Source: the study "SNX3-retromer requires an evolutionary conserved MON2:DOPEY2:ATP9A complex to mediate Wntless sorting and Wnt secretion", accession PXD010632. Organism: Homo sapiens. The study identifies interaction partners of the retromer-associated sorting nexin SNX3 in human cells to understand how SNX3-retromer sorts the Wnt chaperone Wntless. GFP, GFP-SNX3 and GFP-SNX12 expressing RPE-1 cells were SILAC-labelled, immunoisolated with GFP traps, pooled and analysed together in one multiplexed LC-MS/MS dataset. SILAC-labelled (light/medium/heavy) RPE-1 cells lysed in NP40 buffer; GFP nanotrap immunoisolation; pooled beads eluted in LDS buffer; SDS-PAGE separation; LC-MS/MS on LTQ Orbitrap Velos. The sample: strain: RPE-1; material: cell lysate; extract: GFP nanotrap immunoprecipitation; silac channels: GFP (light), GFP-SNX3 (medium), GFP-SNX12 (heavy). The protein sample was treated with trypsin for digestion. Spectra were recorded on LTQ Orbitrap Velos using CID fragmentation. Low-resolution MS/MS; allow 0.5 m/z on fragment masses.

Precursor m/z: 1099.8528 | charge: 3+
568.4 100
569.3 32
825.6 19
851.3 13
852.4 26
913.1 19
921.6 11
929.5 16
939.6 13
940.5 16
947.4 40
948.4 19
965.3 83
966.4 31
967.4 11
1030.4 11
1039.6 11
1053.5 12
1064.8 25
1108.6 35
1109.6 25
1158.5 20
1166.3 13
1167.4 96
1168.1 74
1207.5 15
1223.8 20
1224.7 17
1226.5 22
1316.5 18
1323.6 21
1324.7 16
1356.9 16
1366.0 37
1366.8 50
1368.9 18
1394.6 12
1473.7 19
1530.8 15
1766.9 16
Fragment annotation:
mz,ion
568.4,y6
569.3,y6+i
825.6,y9
852.4,b7
913.1,y19(2+)
939.6,y20-H2O(2+)
940.5,y10
947.4,b8-H2O
948.4,b8-H2O+i
965.3,b8
966.4,b8+i
1108.6,y12
1109.6,y12+i
1158.5,y25-NH3(2+) or y25-H2O(2+)
1167.4,y25(2+)
1223.8,y26(2+)
1316.5,b26(2+)
1323.6,y14
1324.7,y14+i
1356.9,b27-H2O(2+)
1366.0,b27(2+)
1394.6,y15
1473.7,b14
1530.8,b15
First choice: FHTSTYDLPGPEGAGPFEASQPADSAVPATSGK[+8.0142] [90%]
Modified residues: a heavy SILAC label on K33
Error: +0.4 ppm
Share of listed intensity explained: 69%
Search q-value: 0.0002
Organism: Homo sapiens
Precursor neutral mass: 3296.537 Da